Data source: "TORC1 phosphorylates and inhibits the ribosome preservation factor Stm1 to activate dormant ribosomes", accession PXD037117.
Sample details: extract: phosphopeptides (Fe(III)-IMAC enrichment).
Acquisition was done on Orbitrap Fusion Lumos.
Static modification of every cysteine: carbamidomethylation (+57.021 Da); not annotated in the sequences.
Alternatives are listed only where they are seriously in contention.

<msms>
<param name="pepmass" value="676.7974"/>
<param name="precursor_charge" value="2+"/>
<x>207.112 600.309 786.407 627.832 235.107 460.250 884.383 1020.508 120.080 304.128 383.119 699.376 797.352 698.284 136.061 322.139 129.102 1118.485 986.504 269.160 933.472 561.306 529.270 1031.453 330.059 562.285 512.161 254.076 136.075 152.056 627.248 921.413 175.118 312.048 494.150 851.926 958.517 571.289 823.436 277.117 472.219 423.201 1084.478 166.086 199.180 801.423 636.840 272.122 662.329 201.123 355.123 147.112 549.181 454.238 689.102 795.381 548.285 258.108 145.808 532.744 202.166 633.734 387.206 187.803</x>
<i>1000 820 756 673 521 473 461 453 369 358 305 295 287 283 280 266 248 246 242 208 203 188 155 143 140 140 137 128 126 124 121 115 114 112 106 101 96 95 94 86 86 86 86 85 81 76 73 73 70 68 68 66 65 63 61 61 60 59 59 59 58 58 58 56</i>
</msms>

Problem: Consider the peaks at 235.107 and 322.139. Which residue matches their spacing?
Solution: Subtraction gives 87.032, which matches the residue mass of serine (S) (87.032).

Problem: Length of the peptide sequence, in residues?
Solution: Its length is 12 residues.

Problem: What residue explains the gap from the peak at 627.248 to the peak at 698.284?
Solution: The residue mass of alanine (A) is 71.037, which matches the gap of 71.036.

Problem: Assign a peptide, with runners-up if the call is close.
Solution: SFSFSVAS[+79.9663]PTSR
Match probability: 98%

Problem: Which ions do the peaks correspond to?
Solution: 120.080 immonium F, 175.118 y_1, 207.112 a_2, 235.107 b_2, 304.128 b_3-H2O, 322.139 b_3, 460.250 y_4, 529.270 y_5-H3PO4, 600.309 y_6-H3PO4, 627.248 y_5, 698.284 y_6, 699.376 y_7-H3PO4, 786.407 y_8-H3PO4, 797.352 y_7, 884.383 y_8, 933.472 y_9-H3PO4, 1020.508 y_10-H3PO4, 1031.453 y_9, 1118.485 y_10

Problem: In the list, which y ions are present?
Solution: y1, y4, y5, y6, y7, y8, y9 and y10.